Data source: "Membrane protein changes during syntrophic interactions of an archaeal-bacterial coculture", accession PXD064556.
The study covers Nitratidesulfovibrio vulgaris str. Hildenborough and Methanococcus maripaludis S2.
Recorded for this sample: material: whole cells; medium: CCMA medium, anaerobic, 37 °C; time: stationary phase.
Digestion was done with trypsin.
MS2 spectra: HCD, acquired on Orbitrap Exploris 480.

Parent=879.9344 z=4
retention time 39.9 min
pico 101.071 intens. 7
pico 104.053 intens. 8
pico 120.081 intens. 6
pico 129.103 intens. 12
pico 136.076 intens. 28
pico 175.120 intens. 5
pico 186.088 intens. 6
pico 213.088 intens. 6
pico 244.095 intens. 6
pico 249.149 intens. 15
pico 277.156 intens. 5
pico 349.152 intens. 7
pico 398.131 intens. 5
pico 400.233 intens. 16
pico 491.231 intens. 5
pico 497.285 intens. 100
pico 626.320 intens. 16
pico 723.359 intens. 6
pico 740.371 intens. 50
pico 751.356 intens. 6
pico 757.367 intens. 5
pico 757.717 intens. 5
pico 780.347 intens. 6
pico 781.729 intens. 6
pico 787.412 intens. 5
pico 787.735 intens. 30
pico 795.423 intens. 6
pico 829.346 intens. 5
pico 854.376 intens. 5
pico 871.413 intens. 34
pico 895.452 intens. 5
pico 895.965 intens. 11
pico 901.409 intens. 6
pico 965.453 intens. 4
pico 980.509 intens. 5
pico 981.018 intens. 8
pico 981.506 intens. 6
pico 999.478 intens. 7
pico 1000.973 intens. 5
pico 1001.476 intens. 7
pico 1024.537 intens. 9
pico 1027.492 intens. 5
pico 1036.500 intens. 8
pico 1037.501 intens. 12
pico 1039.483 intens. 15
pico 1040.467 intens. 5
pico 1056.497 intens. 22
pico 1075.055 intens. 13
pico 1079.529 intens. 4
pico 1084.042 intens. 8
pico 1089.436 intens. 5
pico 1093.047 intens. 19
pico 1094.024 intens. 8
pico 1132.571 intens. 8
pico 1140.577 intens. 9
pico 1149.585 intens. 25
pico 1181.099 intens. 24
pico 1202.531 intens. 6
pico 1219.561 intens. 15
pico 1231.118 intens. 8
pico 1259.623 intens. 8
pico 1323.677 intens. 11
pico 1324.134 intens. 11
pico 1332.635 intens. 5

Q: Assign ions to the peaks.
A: 497.29: y5+; 740.37: y7+; 871.41: y8+; 136.08: imm(Y); 1149.59: b21++; 1056.50: y10+; 1093.05: b20++; 626.32: y6+; 400.23: y4+; 249.15: y5++; 1039.48: y10-NH3+; 1219.56: y11+; 1323.68: b24++; 1140.58: b21-H2O++; 1036.50: b19++; 1084.04: b20-H2O++; 104.05: imm(M); 1231.12: b22++; 1259.62: b23++; 101.07: imm(Q); 1001.48: b18++ isotope; 999.48: y9+; 349.15: internal YGQ; 723.36: y13++; 1202.53: y11-NH3+; 901.41: b16++; 780.35: b14++; 244.10: internal NE; 186.09: internal GQ; 398.13: b4-H2O+; 175.12: y1+; 277.16: internal LY; 854.38: y8-NH3+; 1089.44: b9+; 491.23: y9-H2O++; 1027.49: b19-H2O++; 829.35: b7+; 1000.97: b18++; 1332.64: y12+; 965.45: b17++

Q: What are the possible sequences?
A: EGNDLYHEMKDAGVLEKAALIYGQMNEPPGAR - confident

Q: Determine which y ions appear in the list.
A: y1, y4, y5, y6, y7, y8, y9, y10, y11, y12 and y13.